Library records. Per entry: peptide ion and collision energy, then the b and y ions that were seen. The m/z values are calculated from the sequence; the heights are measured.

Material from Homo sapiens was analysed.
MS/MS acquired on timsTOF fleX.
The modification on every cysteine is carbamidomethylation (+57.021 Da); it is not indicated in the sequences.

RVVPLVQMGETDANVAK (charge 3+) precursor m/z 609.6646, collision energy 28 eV
317.218,44% = y3;
452.298,46% = b4;
490.789,70% = b9^2;
518.242,93% = y10^2;
565.382,38% = b5;
617.325,44% = y6;
664.450,100% = b6;
718.373,55% = y7;
786.409,74% = y15^2;
792.509,71% = b7;
805.422,99% = b15^2;
847.416,54% = y8;
904.437,64% = y9;
980.571,28% = b9;
1035.478,49% = y10

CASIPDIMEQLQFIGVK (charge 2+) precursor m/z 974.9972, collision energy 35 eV
232.075,67% = b2;
303.203,54% = y3;
319.107,95% = b3;
432.191,100% = b4;
644.271,40% = b6;
691.414,51% = y6;
804.498,49% = y7;
1017.438,58% = b9;
1061.599,27% = y9;
1192.639,10% = y10;
1517.803,42% = y13;
1630.887,9% = y14

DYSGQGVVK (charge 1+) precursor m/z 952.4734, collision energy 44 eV
366.130,76% = b3;
402.271,73% = y4;
551.210,45% = b5;
674.383,30% = y7;
707.299,100% = b7;
806.368,82% = b8;
837.446,65% = y8

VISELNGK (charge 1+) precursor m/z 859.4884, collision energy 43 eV
318.177,95% = y3;
429.234,100% = b4;
431.261,27% = y4;
647.336,44% = y6;
713.383,58% = b7

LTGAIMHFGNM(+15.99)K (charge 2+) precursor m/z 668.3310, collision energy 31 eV
465.213,37% = y4;
612.281,100% = y5;
724.381,35% = b7;
749.340,25% = y6;
871.449,34% = b8;
880.380,52% = y7;
993.464,16% = y8;
1121.523,15% = y10;
1189.549,7% = b11;
1222.571,37% = y11

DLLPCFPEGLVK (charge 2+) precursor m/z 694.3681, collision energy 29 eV
229.118,54% = b2;
342.202,38% = b3;
599.286,73% = b5;
642.382,100% = y6;
746.354,38% = b6;
789.451,25% = y7;
843.407,8% = b7;
949.481,58% = y8;
972.450,78% = b8;
1046.534,11% = y9

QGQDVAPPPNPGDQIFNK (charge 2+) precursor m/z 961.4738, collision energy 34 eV
429.173,55% = b4;
599.278,25% = b6;
696.331,37% = b7;
764.394,53% = y6;
918.468,18% = y8;
1004.480,44% = b10;
1226.616,45% = y11;
1323.669,100% = y12

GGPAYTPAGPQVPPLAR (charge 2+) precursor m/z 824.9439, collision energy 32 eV
212.103,25% = b3;
246.156,28% = y2;
283.140,22% = b4;
446.203,42% = b5;
456.293,25% = y4;
547.251,98% = b6;
553.346,100% = y5;
644.304,21% = b7;
652.414,17% = y6;
715.341,18% = b8;
772.362,32% = b9;
877.525,19% = y8;
934.547,34% = y9;
997.474,4% = b11;
1005.584,4% = y10;
1096.542,56% = b12;
1102.637,50% = y11;
1203.684,22% = y12;
1366.748,10% = y13;
1403.732,3% = b15;
1437.785,15% = y14

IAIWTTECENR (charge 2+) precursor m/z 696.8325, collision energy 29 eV
298.213,52% = b3;
418.204,34% = y3;
484.292,37% = b4;
578.235,22% = y4;
585.340,31% = b5;
686.387,36% = b6;
707.278,15% = y5;
808.325,48% = y6;
909.373,100% = y7;
975.460,14% = b8;
1095.452,57% = y8;
1208.536,34% = y9;
1279.574,14% = y10

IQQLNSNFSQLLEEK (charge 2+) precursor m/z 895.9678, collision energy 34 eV
276.155,23% = y2;
370.208,100% = b3;
405.198,41% = y3;
483.293,85% = b4;
518.282,64% = y4;
759.425,75% = y6;
846.457,33% = y7;
1194.600,97% = y10;
1273.654,84% = b11;
1308.643,59% = y11;
1421.727,49% = y12;
1549.786,30% = y13

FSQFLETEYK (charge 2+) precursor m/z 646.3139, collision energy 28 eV
235.108,19% = b2;
310.176,17% = y2;
363.166,78% = b3;
439.219,52% = y3;
510.235,51% = b4;
540.266,45% = y4;
623.319,47% = b5;
669.309,100% = y5;
752.361,40% = b6;
782.393,99% = y6;
929.461,86% = y7;
982.452,40% = b8;
1057.520,35% = y8;
1144.552,47% = y9;
1145.515,7% = b9